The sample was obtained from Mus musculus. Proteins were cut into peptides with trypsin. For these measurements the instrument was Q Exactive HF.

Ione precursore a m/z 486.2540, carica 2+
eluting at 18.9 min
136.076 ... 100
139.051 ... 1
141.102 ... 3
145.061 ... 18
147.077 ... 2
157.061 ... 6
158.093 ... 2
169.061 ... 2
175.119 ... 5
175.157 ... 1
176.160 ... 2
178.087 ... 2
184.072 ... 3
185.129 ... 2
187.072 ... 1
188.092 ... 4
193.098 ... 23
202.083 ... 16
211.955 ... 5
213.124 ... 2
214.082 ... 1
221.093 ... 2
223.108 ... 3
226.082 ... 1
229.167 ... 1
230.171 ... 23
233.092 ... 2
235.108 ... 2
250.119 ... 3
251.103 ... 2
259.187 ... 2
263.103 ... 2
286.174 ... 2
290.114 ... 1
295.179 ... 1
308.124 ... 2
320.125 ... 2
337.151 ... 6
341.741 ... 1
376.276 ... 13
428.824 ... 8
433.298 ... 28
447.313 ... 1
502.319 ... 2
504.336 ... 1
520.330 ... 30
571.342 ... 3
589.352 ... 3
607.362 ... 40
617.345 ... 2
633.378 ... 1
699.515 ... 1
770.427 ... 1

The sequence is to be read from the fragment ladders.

The precursor at m/z 486.2540 with charge 2+ has a neutral mass of 970.493 Da.

y-ion series, C-terminus onward, starting at 19.018 (water plus a proton):
y1 376.276: +357.258 = K(+229.16)
y2 433.298: +57.022 = G
y3 520.330: +87.032 = S
y4 607.362: +87.032 = S
y5 770.427: +163.065 = Y
What remains between the final y ion and the whole peptide (MH+)? 201.07 = possibly N + S

b-ion series, N-terminus onward, starting at 1.007 (a proton):
b2 145.061: +144.054 = possibly G + S
b3 202.083: +57.022 = G

That gives <gap 144.054>GYSSGK(tmt); these steps do not settle the rest.

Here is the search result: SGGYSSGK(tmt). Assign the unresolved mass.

144.054 = SG (calculated 144.053)
The whole peptide comes to 970.492 Da, against 970.493 measured.

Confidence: firm
Ion assignments: 136.076 [imm(Y)] | 607.362 [y4] | 520.330 [y3] | 433.298 [y2] | 193.098 [internal-GY-CO] | 230.171 [tag ion] | 145.061 [b2] | 202.083 [b3] | 376.276 [y1] | 223.108 [internal-YS-CO] | 589.352 [y4-H2O] | 184.072 [b3-H2O] | 221.093 [internal-GY] | 251.103 [internal-YS] | 502.319 [y3-H2O] | 233.092 [internal-YS-H2O] | 308.124 [internal-GYS] | 290.114 [internal-GYS-H2O] | 295.179 [y4-H2O^2] | 770.427 [y5]